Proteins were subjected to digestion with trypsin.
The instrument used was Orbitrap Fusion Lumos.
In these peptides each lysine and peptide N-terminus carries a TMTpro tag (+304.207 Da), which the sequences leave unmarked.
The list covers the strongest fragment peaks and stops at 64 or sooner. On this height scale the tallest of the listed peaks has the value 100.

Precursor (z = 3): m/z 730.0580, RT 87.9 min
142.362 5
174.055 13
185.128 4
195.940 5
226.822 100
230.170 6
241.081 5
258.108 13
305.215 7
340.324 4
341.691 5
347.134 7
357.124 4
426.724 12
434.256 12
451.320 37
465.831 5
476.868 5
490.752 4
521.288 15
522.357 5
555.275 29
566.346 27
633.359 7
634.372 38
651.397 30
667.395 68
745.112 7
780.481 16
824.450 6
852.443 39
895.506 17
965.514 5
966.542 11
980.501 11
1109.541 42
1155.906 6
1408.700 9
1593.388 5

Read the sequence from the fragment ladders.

For the precursor at m/z 730.0580 in charge state 3+, the neutral mass is 2187.152 Da.

y ladder (C-terminus first), start = water + proton (19.018):
y1 451.320: +432.302 = K(+304.21)
y2 566.346: +115.026 = D
y3 667.395: +101.049 = T
y4 780.481: +113.086 = L/I
y5 895.506: +115.025 = D
y6 966.542: +71.036 = A
Step from the final y ion to the whole peptide (MH+): 1221.62 = unidentified residues

Reading the b ions from the N-terminus, with a proton (1.007) as the start:
b1 434.256: +433.249 = E with the terminal +304.21
b2 521.288: +87.032 = S
b3 634.372: +113.084 = L/I
b 852.443: +218.071 = perhaps A + M(+15.99), or M + S (order unknown)
b 980.501: +128.058 = Q
b 1109.541: +129.040 = E
b 1408.700: +299.159 = perhaps L/I + W (order unknown)

The complement of y 966.542 lies 113.08 from b 1109.541: L/I

From these steps alone: ESL[gap 218.071]QELADLTDK. Mass does not tell L from I, so L stands for either.

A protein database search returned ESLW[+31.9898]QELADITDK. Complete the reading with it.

Gap 218.071 -> W[+31.9898] (218.069)
Calculated mass 2187.156 Da; observed 2187.152 Da.

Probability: 0.90
Fragment matches:
y3	667.395
b6	1109.541
b4	852.443
b3	634.372
y1	451.320
y2	566.346
y5	895.506
y4	780.481
b2	521.288
int. QE	258.108
b1	434.256
y6	966.542
b5	980.501
b9	1408.700
int. W[+31.9898]Q	347.134
tag ion	305.215
a4	824.450
int. LA	185.128